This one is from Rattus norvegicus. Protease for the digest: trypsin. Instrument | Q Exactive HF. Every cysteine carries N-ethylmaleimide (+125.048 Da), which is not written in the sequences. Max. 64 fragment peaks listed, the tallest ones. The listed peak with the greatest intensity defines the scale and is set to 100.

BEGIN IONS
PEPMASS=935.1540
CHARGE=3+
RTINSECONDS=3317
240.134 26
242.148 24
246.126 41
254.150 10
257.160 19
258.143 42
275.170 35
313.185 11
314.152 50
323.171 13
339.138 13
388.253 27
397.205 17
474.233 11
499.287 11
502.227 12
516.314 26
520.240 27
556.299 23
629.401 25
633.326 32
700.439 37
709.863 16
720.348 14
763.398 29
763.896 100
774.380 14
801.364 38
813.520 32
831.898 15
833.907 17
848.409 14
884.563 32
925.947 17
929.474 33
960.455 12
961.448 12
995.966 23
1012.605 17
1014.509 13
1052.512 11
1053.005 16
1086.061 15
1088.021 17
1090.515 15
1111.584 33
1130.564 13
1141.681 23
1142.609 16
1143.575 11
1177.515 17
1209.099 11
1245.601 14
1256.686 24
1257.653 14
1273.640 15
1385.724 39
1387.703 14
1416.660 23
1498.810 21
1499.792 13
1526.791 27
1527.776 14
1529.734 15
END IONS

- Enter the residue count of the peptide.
  24 residues.

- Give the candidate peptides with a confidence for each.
  KEFDISQQNSKIEDEQALALQLQK
Confidence: 99%

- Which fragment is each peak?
  y2 +QK 275.17; y3 +L 388.25; y4 +Q 516.31; y5 +L 629.40; y6 +A 700.44; y7 +L 813.52; y8 +A 884.56; y9 +Q 1012.61; y11 +DE 1256.69; y12 +E 1385.72; y13 +I 1498.81; y19 2+ 1086.06; y20 2+ +I 1142.61; y22 2+ +FD 1273.64; b2 +KE 258.14; b4 +FD 520.24; b5 +I 633.33; b6 +S 720.35; b7 +Q 848.41; b9 +QN 1090.52; b12 2+ +SKI 709.86; b13 2+ +E 774.38; b14 2+ +D 831.90; b16 2+ +EQ 960.46; b17 2+ +A 995.97; b18 2+ +L 1052.51; b19 2+ +A 1088.02; y2-H2O 257.16; y4-NH3 499.29; b2-H2O 240.13; b4-H2O 502.23; b13-H2O 1529.73; p-NH3 3+ 929.47; internal-LQ 242.15; internal-QAL 313.19; b18 2+ isotope 1053.01